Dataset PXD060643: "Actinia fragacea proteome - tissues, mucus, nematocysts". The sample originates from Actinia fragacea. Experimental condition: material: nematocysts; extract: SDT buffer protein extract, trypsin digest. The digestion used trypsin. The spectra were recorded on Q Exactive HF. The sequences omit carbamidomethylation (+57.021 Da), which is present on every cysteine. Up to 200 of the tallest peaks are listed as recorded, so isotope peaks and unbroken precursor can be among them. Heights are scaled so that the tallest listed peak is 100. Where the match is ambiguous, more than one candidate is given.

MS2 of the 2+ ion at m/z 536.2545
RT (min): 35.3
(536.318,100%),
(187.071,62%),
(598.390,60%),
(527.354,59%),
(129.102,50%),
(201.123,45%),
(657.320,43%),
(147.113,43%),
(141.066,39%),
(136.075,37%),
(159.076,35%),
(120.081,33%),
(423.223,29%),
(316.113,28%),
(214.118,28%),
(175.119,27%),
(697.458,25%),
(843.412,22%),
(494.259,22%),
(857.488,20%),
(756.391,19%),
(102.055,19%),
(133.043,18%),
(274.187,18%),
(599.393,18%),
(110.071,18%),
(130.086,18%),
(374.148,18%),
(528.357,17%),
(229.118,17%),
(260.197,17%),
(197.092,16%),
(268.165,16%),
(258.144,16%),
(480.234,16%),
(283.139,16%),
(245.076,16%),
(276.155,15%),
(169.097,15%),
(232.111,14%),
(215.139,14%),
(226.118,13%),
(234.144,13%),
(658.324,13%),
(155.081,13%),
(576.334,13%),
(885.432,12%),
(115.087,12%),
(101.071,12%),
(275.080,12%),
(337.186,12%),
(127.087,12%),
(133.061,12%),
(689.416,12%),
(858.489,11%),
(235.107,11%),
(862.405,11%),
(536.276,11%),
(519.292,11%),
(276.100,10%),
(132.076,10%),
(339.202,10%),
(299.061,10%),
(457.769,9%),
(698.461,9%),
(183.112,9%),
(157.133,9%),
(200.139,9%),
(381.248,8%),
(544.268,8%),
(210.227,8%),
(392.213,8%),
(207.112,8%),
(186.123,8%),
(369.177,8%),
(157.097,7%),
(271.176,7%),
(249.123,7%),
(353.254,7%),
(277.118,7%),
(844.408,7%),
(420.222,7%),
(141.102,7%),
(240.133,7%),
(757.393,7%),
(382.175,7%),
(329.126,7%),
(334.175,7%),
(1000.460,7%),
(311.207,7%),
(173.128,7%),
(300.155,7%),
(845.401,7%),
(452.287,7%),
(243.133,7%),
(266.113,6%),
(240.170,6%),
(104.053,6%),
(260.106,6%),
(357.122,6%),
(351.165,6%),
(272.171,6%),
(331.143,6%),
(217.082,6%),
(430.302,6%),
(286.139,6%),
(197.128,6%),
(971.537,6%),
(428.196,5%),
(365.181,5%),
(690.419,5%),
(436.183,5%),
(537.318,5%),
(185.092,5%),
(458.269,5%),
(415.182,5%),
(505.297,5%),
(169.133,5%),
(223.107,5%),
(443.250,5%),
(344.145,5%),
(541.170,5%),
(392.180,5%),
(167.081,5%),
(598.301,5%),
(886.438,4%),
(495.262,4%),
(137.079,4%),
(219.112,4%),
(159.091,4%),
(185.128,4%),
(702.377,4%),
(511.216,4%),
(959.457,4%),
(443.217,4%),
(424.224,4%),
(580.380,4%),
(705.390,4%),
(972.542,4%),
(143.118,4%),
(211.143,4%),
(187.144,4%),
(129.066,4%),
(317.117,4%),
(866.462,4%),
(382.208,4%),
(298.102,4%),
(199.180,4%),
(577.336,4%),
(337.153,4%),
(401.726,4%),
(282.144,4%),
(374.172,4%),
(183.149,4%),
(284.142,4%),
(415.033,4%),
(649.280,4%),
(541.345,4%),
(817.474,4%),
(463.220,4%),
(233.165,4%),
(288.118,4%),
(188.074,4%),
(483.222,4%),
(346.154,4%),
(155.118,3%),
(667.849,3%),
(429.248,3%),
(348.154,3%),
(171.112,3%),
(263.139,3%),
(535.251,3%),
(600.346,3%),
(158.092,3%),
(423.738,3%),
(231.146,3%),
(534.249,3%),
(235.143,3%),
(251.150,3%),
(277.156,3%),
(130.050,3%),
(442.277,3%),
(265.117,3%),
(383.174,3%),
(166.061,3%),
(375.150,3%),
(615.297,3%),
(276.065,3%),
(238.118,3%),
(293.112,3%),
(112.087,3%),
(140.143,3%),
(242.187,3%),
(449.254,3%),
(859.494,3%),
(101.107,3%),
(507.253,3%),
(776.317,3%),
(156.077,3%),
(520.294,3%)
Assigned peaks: y1 +K (147.113), y2 +E (276.155), y3 +F (423.223), y4 +A (494.259), y5 +Y (657.320), y6 +V (756.391), y7 +E (885.432), y7 2+ (443.217), y8 +D (1000.460), b2 +AD (187.071), b3 +E (316.113), b4 +V (415.182), b6 +YA (649.280), y1-H2O (129.102), y1-NH3 (130.086), y2-H2O (258.144), b3-H2O (298.102), a2 (159.076), a3 (288.118), internal VYA (334.175), internal DEV (344.145), internal AFE (348.154), internal EVY-H2O (374.172), internal YAF (382.175), internal EVY (392.180), internal EVYA (463.220), internal YAFE (511.216), K immonium (101.107), E immonium (102.055), F immonium (120.081), Y immonium (136.075), Y immonium isotope (137.079), b2 isotope (188.074), y2 isotope (277.156), b3 isotope (317.117), y3 isotope (424.224), y4 isotope (495.262), y5 isotope (658.324), y6 isotope (757.393), y7 isotope (886.438)
Best match: ADEVYAFEK [99%]
Modifications: none
Precursor mass error: +2.2 ppm
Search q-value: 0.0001
Observed mass: 1070.494 Da
Order not fixed by the main ion series: none
Further peaks fit a co-eluting peptide: VNCVAPGIIK/2 at m/z 535.81, with b2 (214.118), y2 (260.197), b3 (374.148), y4 (430.302), y5 (527.354), y6 (598.390), y7 (697.458), y8 (857.488), y9 (971.537)